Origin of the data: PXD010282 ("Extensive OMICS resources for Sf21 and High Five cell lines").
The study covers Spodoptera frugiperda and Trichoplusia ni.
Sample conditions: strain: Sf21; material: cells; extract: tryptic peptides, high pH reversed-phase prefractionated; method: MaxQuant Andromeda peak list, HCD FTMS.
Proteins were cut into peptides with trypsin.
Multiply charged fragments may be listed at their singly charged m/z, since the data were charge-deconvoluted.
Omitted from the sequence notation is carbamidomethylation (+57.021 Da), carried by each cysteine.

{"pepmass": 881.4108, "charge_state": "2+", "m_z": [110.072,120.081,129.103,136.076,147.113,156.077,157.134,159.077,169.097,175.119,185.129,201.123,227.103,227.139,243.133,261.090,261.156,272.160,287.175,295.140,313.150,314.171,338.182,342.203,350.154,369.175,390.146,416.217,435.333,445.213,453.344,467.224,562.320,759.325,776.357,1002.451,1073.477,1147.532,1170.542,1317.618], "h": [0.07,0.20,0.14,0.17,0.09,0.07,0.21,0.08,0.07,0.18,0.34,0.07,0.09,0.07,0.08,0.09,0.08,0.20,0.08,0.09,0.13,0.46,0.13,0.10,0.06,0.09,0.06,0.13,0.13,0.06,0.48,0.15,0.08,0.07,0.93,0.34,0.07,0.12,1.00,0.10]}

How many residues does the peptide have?
Peptide length = 15 residues.

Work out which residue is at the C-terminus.
Arginine (R)

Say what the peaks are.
{"120.081": "Imm-F", "136.076": "Imm-Y", "157.134": "a(2)", "169.097": "int PA", "175.119": "y(1)", "185.129": "b(2)", "227.103": "int PE", "243.133": "int LE", "261.090": "int EM", "314.171": "b(3)", "338.182": "y(2)", "445.213": "b(4)", "467.224": "y(3)", "759.325": "y(6)-NH3", "776.357": "y(6)", "1002.451": "y(8)", "1170.542": "y(10)", "1317.618": "y(11)"}

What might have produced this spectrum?
ALEMFPAPEPPDEYR
Conf.: 0.99

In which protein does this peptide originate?
E3 ubiquitin-protein ligase (LOC118269043, A0A9R0E0R1, Spodoptera frugiperda), residues 261 to 275; it is shared, with other genes numbering 2.

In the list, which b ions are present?
b2, b3 and b4.